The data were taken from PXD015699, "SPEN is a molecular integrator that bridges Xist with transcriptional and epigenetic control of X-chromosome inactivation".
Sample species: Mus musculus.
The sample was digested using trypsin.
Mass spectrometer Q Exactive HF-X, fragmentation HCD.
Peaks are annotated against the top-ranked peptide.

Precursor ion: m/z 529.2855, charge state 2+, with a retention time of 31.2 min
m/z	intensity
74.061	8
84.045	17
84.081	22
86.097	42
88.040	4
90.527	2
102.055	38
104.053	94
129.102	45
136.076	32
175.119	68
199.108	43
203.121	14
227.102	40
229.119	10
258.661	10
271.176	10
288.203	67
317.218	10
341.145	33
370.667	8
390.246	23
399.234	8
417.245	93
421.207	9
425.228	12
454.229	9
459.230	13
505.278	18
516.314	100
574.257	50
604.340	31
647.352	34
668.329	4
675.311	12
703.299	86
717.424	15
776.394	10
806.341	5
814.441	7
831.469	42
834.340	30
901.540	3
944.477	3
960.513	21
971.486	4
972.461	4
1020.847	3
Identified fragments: [(175.119, "y(1) +R"), (390.246, "y(3) +KS"), (505.278, "y(4) +D"), (604.340, "y(5) +V"), (717.424, "y(6) +L"), (831.469, "y(7) +N"), (960.513, "y(8) +E"), (227.102, "b(2) +PE"), (341.145, "b(3) +N"), (454.229, "b(4) +L"), (668.329, "b(6) +VD"), (814.441, "y(7)-NH3"), (199.108, "a(2)"), (84.045, "immonium E-H2O"), (84.081, "immonium K-NH3"), (86.097, "immonium L/I"), (88.040, "immonium D"), (102.055, "immonium E")]
Proposed peptide: PENLVDKSR
Posterior probability: 99%
Modified residues: none; Molecular formula: C44H76N14O16; Calculated monoisotopic mass: 1056.5564 Da; Protein match: Nuclear receptor corepressor 1 (Ncor1, Q60974); Protein positions: 2135-2143; Protein's organism: Mus musculus; Measured neutral mass: 1056.556 Da; Specificity: one end was not made by the enzyme